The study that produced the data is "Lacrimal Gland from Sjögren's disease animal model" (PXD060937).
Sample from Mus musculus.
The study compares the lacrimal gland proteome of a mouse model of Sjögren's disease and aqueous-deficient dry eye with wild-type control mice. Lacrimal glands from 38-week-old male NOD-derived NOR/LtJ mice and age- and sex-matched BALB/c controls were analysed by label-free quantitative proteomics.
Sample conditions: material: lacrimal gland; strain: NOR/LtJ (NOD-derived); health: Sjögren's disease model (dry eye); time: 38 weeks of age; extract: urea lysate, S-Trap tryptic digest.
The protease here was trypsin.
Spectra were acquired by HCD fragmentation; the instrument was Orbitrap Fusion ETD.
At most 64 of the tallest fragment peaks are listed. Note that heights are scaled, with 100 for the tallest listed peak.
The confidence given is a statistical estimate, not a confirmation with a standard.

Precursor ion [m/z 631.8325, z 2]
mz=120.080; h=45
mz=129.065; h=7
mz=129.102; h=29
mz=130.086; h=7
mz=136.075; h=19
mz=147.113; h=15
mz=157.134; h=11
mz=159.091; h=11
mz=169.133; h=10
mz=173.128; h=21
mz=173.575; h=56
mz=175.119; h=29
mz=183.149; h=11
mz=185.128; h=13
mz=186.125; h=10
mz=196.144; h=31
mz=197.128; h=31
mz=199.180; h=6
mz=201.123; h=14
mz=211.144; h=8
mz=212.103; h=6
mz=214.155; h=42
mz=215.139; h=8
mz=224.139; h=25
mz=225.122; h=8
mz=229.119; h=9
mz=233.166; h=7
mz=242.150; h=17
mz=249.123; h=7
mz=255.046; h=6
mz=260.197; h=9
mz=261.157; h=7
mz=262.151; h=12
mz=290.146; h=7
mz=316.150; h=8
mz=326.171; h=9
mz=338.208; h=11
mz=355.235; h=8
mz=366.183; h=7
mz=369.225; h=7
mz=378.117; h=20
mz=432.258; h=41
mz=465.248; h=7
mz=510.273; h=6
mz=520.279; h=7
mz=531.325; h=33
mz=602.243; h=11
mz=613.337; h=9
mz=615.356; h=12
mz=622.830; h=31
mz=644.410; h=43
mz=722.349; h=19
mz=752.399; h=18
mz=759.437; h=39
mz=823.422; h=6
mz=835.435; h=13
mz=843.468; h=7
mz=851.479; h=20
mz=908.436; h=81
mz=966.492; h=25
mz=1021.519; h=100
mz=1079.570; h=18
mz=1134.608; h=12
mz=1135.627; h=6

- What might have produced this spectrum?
  QLLC(mmts)DLVGISR [firm, 99%]

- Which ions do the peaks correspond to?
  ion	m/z
internal IS-CO	173.128
y1	175.119
internal IS	201.123
a2	214.155
b2-H2O	224.139
b2-NH3	225.122
internal DL	229.119
b2	242.150
y2	262.151
b3-NH3	338.208
b3	355.235
internal LC(mmts)D	378.117
y4	432.258
y5	531.325
precursor-H2O^2+	622.830
y6	644.410
y7	759.437
y8	908.436
y9	1021.519
y10	1134.608

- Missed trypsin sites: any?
  Missed cleavages: none.